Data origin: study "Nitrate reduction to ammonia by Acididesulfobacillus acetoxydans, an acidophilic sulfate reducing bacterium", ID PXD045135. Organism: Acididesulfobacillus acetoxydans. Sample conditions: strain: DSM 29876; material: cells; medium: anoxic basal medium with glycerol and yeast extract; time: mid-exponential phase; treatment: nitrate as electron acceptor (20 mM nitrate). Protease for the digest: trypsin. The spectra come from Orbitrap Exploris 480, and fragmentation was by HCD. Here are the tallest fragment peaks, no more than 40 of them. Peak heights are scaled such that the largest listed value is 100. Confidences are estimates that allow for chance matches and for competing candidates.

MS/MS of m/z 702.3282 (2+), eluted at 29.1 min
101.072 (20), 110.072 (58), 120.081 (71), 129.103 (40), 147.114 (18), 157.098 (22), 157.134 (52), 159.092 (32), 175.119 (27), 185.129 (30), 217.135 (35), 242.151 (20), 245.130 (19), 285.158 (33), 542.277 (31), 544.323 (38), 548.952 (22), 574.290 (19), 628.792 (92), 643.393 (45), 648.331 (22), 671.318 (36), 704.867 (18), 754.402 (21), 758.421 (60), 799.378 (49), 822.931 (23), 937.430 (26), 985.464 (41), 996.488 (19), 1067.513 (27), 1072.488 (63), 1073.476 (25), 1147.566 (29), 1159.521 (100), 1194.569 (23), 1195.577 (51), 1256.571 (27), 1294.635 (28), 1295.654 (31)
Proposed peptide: FPSSWQEGFYR [99%]
PTMs: none
Mass error: +8.0 ppm
Explained intensity: 44%
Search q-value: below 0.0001
Neutral mass: 1402.642 Da
Fragment annotation: y9 (1159.521); y10++ (628.792); immonium F (120.081); y8 (1072.488); y6 (799.378); y7 (985.464); y5 (671.318); a2 (217.135); immonium W (159.092); y4 (542.277); y1 (175.119); y10 (1256.571); immonium Q (101.072); b2 (245.130)